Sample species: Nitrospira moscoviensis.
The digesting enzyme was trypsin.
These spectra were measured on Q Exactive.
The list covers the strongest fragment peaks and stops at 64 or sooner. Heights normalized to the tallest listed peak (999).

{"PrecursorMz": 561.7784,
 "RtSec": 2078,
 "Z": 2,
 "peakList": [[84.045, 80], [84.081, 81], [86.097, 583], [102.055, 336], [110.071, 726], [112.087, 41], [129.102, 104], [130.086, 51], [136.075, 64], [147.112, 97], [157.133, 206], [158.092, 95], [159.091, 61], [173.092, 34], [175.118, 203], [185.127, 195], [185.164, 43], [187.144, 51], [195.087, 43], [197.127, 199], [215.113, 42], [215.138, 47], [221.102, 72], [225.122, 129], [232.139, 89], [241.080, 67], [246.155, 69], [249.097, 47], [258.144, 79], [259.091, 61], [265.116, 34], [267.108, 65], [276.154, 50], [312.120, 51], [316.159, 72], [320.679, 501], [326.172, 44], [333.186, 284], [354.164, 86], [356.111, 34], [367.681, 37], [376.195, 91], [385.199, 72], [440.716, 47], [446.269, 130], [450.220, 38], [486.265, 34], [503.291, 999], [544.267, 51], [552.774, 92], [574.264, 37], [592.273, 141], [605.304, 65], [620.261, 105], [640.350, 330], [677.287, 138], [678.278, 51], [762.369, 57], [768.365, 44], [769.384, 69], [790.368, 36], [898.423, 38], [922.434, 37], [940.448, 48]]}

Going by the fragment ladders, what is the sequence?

For precursor m/z 561.7784 and charge 2+: neutral mass 1121.542 Da.

y ladder, starting at 19.018 for water plus a proton, read from the C-terminus:
y1 175.118: +156.100 = R
y2 232.139: +57.021 = G
y3 333.186: +101.047 = T
y4 446.269: +113.083 = L/I
y5 503.291: +57.022 = G
y6 640.350: +137.059 = H
y7 769.384: +129.034 = E
The last y ion falls 353.17 short of MH+, which corresponds to residues not identified by this step

Take a proton (1.007) as the start and read the b series from the N-terminus:
b? 225.122: +224.115 = residues not identified by this step
b? 354.164: +129.042 = E
b? 620.261: +266.097 = possibly E + H
b? 677.287: +57.026 = G
b? 790.368: +113.081 = L/I
MH+ minus water minus the last b ion: 314.17 = possibly K + W

What the steps support is [gap 224.115]EEHGLTGR; they leave the rest open. Read L as L or I.

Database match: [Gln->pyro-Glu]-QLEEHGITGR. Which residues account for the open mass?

[Gln->pyro-Glu]-QL weighs 224.116, for the gap of 224.115.
Its calculated mass is 1121.547 Da, and the precursor gives 1121.542.

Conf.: confident, 99%
Assignments: 84.045 a1 | 86.097 imm. L/I | 102.055 imm. E | 110.071 imm. H | 112.087 imm. R-NH3 | 158.092 y1-NH3 | 175.118 y1 | 187.144 internal IT-CO | 195.087 internal HG | 197.127 a2 | 215.113 y2-NH3 | 215.138 internal IT | 225.122 b2 | 232.139 y2 | 241.080 internal EE-H2O | 249.097 internal EH-H2O | 259.091 internal EE | 267.108 internal EH | 316.159 y3-NH3 | 320.679 y6++ | 326.172 a3 | 333.186 y3 | 354.164 b3 | 376.195 y7-H2O++ | 385.199 y7++ | 440.716 y8-H2O++ | 446.269 y4 | 486.265 y5-NH3 | 503.291 y5 | 552.774 precursor-H2O++ | 592.273 a5 | 620.261 b5 | 640.350 y6 | 677.287 b6 | 762.369 a7 | 769.384 y7 | 790.368 b7